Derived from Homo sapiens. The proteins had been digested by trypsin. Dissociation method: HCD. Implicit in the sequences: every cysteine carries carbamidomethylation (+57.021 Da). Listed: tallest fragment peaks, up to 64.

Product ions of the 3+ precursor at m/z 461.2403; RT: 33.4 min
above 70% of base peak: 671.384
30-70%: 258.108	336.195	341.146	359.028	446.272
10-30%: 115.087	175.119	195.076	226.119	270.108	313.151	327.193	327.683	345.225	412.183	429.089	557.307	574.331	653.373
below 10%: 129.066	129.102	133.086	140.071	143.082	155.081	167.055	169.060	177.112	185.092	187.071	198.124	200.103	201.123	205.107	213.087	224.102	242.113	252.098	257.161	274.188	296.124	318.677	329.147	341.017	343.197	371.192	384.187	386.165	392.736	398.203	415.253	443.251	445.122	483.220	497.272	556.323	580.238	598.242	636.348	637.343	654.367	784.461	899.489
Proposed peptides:
- (pyro)-QTGAAADIPQTAVR (secure, 99%)
Mods: cyclisation to pyroglutamate on the N-terminus
Molecular formula: C58H96N18O21
Calculated monoisotopic mass: 1380.6997 Da
Share of listed intensity explained: 77%
Backbone bonds with an ion: 12 of 13
From protein: Protein FAM90A1 (FAM90A1, Q86YD7)
Protein's organism: Homo sapiens
Order not shown by the fragments: Q1-T2
Peak labels:
115.087  internal-AA-CO
129.066  internal-GA
143.082  internal-AA
175.119  y1+
185.092  a2+
187.071  internal-AD
195.076  b2-H2O+
198.124  internal-PQ-CO
200.103  internal-GAA
213.087  b2+
226.119  internal-PQ
242.113  a3+
252.098  b3-H2O+
257.161  y2-NH3+
258.108  internal-AAD
270.108  b3+
274.188  y2+
313.151  a4+
327.193  y6-H2O++
327.683  y6-NH3++
329.147  internal-AAAD
336.195  y6++
341.146  b4+
345.225  y3+
371.192  internal-AADI
384.187  a5+
392.736  y7++
398.203  internal-PQTA
412.183  b5+
446.272  y4+
483.220  b6+
497.272  internal-PQTAV
556.323  y5-H2O+
557.307  y5-NH3+
574.331  y5+
580.238  b7-H2O+
598.242  b7+
653.373  y6-H2O+
671.384  y6+
784.461  y7+
899.489  y8+